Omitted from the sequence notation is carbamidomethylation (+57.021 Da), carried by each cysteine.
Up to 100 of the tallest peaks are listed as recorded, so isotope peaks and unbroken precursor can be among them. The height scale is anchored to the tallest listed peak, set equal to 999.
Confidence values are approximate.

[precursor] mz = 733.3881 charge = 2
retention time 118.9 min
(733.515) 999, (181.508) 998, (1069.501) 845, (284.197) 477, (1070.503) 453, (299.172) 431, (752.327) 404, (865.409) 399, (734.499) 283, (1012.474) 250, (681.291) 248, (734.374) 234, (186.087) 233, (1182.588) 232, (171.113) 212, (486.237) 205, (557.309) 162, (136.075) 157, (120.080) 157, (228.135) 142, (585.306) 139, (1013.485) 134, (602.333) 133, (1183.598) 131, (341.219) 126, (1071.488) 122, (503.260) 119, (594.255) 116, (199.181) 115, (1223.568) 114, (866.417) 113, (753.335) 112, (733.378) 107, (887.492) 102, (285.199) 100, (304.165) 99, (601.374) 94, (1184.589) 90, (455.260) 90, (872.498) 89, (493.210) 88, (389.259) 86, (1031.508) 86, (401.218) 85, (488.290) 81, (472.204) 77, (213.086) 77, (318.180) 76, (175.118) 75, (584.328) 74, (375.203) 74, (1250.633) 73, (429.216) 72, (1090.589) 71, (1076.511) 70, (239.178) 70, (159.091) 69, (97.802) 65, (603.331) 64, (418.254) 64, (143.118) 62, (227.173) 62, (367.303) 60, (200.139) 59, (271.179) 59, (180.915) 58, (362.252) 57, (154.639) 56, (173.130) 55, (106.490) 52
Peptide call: GLLLGFLASTCADK - 99%
Modified residues: only the fixed ones
Calculated monoisotopic mass: 1464.7647 Da
Share of listed intensity explained: 40%
Cleavages seen: 9 of 13
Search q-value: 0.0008
Source protein: Stalled ribosome sensor GCN1 (GCN1, Q92616)
Protein positions: 1928-1941
Species: Homo sapiens
Observed mass: 1464.762 Da
Peptide ends: one end was not made by the enzyme
Residues whose order the peaks leave open: G1-L2, C11-K14
Peak annotations: imm F at 120.080, a2 at 143.118, b2 at 171.113, b3 at 284.197, b3 M+1 at 285.199, int LGF at 318.180, y4 at 493.210, y5 at 594.255, b6 at 601.374, y6 at 681.291, y7 at 752.327, y7 M+1 at 753.335, y8 at 865.409, y8 M+1 at 866.417, y9 at 1012.474, y9 M+1 at 1013.485, y10 at 1069.501, y10 M+1 at 1070.503, y11 at 1182.588, y11 M+1 at 1183.598

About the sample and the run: The origin of the sample is Homo sapiens. The sample: strain: HEK293T; material: cells; genotype: overexpression of FLAG-tagged LARS; extract: anti-FLAG affinity purification, in-gel digest of LARS band. Digestion protease: trypsin. MS used: Orbitrap Eclipse.